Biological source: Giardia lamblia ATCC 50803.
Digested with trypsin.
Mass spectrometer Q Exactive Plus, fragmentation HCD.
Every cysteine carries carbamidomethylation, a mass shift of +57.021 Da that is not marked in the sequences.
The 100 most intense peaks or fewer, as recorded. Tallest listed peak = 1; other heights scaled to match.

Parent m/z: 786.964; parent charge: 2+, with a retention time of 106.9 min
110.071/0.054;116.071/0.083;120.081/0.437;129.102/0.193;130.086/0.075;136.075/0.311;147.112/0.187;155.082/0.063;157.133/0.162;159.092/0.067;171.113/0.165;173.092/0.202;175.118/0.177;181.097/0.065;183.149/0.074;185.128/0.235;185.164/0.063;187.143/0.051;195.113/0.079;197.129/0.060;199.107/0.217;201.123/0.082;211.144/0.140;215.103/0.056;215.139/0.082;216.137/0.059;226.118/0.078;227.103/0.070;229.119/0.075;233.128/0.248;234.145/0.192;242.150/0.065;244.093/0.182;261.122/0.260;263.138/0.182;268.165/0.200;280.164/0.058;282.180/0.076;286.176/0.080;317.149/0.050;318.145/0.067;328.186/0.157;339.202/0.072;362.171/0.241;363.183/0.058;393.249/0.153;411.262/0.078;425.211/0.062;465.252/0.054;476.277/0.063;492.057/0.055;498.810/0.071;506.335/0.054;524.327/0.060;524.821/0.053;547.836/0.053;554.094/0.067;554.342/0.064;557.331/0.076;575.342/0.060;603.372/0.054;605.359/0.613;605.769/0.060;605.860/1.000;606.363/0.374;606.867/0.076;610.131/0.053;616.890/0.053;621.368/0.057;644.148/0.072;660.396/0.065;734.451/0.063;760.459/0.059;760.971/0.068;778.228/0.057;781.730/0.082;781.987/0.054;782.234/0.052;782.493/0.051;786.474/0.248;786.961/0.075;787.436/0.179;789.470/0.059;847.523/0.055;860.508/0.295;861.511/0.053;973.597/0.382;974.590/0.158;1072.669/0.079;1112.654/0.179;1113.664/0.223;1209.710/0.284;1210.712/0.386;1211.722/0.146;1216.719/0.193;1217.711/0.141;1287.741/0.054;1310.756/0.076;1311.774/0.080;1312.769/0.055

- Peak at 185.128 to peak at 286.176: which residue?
  Gap 101.048: threonine (T), residue mass 101.048.

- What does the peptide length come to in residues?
  Residue count: 16.

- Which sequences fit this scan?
  LATAGSVIATIDTLVK (near certain, 99%)

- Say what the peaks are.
  147.11 y1; 575.34 y5; 789.47 y7; 860.51 y8; 973.60 y9; 1072.67 y10; 1216.72 y12; 1287.74 y13; 185.13 b2; 286.18 b3; 129.10 y1-H2O; 130.09 y1-NH3; 557.33 y5-H2O; 268.17 b3-H2O; 339.20 b4-H2O; 157.13 a2; 786.96 p++; 861.51 y8 M+1

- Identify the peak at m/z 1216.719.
  m/z 1216.719 = y12; the last 12 residues (GSVIATIDTLVK), charge 1+.

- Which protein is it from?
  uracil phosphoribosyltransferase (GL50803_006563, E2RTS0, Giardia intestinalis), residues 133 to 148.

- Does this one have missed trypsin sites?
  No site was missed.